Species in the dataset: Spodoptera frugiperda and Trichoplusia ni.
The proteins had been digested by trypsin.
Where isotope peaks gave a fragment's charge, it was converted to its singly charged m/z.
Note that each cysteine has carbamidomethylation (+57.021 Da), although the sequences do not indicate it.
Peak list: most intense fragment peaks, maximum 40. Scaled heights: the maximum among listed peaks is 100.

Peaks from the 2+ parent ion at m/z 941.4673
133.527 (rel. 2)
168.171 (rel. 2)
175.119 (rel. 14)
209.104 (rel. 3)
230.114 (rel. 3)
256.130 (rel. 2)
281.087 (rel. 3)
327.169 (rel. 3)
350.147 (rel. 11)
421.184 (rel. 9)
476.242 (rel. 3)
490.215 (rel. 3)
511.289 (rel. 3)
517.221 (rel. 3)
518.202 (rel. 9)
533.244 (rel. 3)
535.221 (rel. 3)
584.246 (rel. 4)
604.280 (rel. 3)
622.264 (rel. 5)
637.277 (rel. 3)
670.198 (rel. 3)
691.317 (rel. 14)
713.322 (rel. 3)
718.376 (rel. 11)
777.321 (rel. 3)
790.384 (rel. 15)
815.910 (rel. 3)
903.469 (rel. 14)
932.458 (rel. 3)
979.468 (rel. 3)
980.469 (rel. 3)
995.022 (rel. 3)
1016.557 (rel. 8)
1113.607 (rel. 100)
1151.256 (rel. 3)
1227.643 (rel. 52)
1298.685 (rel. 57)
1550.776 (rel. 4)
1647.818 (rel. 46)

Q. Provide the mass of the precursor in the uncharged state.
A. 1880.920 Da, found by subtracting 1.00728 from the m/z and multiplying the difference by 2.

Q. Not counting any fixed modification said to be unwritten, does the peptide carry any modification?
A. Yes. The peptide carries the following: deamidation on N4.

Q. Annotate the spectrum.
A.
  175.12 y1
  209.10 internal HA
  350.15 internal PN(+0.98)H
  421.18 internal PN(+0.98)HA
  533.24 y4
  584.25 b5
  604.28 y5
  637.28 b6-18
  691.32 y6
  718.38 y13^2+
  790.38 y7
  815.91 y15-17^2+
  903.47 y8
  932.46 precursor-18^2+
  979.47 b9
  980.47 b9 isotope
  1016.56 y9
  1113.61 y10
  1227.64 y11
  1298.69 y12
  1550.78 y14
  1647.82 y15

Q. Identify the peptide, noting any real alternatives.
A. FSPN(+0.98)HANPIIVSAGWDR, 99%

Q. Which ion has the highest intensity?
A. The m/z 1113.607 peak is y10, meaning the last 10 residues (PIIVSAGWDR), charge 1+.

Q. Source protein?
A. Small ribosomal subunit protein RACK1 (LOC118272196, A0A2H1WAA4, Spodoptera frugiperda), residues 156 to 172.

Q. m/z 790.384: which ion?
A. m/z: 790.384 | Ion: y7 | Description: the last 7 residues (VSAGWDR), charge 1+